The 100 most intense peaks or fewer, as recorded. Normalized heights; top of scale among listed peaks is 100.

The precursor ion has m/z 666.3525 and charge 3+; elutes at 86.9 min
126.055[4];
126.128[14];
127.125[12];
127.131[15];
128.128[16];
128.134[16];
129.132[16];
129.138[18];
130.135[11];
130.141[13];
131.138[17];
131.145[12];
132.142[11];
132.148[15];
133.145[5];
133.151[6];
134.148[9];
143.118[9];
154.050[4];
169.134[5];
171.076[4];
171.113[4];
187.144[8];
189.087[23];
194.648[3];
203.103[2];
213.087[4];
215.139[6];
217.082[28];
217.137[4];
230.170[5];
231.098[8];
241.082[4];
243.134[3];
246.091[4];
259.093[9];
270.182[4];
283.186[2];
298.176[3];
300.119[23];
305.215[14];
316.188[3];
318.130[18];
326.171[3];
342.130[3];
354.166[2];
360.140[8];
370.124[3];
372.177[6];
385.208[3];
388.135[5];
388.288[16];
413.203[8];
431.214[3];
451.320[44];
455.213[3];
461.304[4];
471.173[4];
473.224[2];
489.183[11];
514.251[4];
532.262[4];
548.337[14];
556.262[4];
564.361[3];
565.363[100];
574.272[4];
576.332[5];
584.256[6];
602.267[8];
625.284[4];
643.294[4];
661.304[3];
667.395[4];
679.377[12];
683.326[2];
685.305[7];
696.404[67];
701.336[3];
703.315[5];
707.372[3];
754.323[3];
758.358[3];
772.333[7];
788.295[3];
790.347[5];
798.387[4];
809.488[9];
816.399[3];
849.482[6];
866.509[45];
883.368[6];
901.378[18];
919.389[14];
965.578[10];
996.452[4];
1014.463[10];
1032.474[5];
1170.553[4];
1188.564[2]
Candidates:
1. SETITEEELVGLMNK[+304.2071] [secure, 99%]
PTMs: a TMTpro tag on K15
Monoisotopic mass: 1996.0359 Da
Error: -0.1 ppm
Matched intensity: 85%
Bond coverage: 13 of 14
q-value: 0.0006
Annotated peaks:
451.320 → y1
565.363 → y2
283.186 → y2 2+
696.404 → y3
809.488 → y4
866.509 → y5
965.578 → y6
217.082 → b2
318.130 → b3
431.214 → b4
532.262 → b5
661.304 → b6
790.347 → b7
919.389 → b8
1032.474 → b9
1188.564 → b11
548.337 → y2-NH3
679.377 → y3-NH3
849.482 → y5-NH3
300.119 → b3-H2O
413.203 → b4-H2O
514.251 → b5-H2O
643.294 → b6-H2O
772.333 → b7-H2O
901.378 → b8-H2O
1014.463 → b9-H2O
1170.553 → b11-H2O
189.087 → a2
143.118 → internal GL-CO
171.113 → internal GL
187.144 → internal TI-CO
203.103 → internal ET-CO
213.087 → internal ET-H2O
215.139 → internal TI
231.098 → internal ET
241.082 → internal EE-H2O
243.134 → internal EL
246.091 → internal MN
259.093 → internal EE
270.182 → internal LVG
298.176 → internal TIT-H2O
316.188 → internal TIT
342.130 → internal TEE-H2O
354.166 → internal EEL-H2O
360.140 → internal TEE
370.124 → internal EEE-H2O
372.177 → internal EEL
388.135 → internal EEE
473.224 → internal ITEE
489.183 → internal TEEE
305.215 → intact tag
126.128 → reporter ion
127.125 → reporter ion
127.131 → reporter ion
128.128 → reporter ion
128.134 → reporter ion
129.132 → reporter ion
129.138 → reporter ion
130.135 → reporter ion
130.141 → reporter ion
131.138 → reporter ion
131.145 → reporter ion
132.142 → reporter ion
132.148 → reporter ion
133.145 → reporter ion
133.151 → reporter ion
134.148 → reporter ion

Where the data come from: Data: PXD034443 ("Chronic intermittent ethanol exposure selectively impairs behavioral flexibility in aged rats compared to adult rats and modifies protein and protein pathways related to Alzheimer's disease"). Species sampled: Rattus norvegicus. Experimental condition: material: hippocampus; time: young adult (8 weeks old at start); tmt mix: ethanol gavage and water gavage rats; fraction: 12. Protein digestion was performed with trypsin. The instrument in this experiment was Q Exactive HF.